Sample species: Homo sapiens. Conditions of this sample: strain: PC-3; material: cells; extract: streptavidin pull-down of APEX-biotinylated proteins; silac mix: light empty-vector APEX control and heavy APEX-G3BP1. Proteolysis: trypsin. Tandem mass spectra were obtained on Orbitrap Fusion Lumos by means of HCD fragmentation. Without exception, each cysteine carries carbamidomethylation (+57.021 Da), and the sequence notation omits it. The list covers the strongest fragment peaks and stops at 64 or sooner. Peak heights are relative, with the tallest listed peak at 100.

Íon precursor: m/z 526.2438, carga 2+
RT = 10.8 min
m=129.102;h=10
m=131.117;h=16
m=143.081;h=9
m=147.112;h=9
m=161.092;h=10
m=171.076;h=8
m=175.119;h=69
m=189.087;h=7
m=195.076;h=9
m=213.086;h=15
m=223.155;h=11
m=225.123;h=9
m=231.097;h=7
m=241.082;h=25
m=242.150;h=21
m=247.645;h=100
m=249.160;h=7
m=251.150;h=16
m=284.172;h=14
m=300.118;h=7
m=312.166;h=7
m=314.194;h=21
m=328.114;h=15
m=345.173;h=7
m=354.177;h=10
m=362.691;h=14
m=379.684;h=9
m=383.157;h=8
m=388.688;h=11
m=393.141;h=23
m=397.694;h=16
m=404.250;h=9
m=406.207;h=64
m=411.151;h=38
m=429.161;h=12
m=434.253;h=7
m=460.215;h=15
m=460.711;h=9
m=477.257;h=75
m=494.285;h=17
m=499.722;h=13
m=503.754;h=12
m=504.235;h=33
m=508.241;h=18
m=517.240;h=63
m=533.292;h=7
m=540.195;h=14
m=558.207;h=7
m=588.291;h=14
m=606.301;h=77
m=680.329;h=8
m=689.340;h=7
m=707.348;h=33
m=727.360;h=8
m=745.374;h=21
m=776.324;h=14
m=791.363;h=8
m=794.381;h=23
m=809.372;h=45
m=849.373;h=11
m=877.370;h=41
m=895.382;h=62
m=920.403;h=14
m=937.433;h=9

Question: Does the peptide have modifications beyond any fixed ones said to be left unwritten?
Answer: Yes, report cyclisation to pyroglutamate on the N-terminus.

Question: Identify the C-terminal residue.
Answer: R = arginine.

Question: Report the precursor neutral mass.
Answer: Neutral mass: 1050.473 Da; formula: (m/z − 1.00728) × 2.

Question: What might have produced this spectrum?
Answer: (-17.03)-QESTEYRR [confident, 99%]

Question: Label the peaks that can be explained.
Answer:
  175.119 y1 +R
  494.285 y3 +YR
  312.166 y4++ +E
  362.691 y5++ +T
  406.207 y6++ +S
  241.082 b2 +(-17.03)-QE
  328.114 b3 +S
  429.161 b4 +T
  558.207 b5 +E
  877.370 b7 +YR
  314.194 y2-NH3
  477.257 y3-NH3
  606.301 y4-NH3
  707.348 y5-NH3
  354.177 y5-NH3++
  794.381 y6-NH3
  397.694 y6-NH3++
  411.151 b4-H2O
  540.195 b5-H2O
  213.086 a2
  300.118 a3
  849.373 a7
  517.240 prec-H2O++
  161.092 internal-ST-CO
  171.076 internal-ST-H2O
  189.087 internal-ST
  231.097 internal-TE

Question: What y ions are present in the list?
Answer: y1, y3, y4, y5 and y6.

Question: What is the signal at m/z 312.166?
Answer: The annotation at m/z 312.166 is y4++, which stands for the last 4 residues (EYRR), charge 2+.

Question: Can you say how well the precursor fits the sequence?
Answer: We calculate m/z 526.2438, so the error is 0.0 ppm.

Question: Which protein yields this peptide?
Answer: Vimentin (VIM, P08670), residues 314 to 321.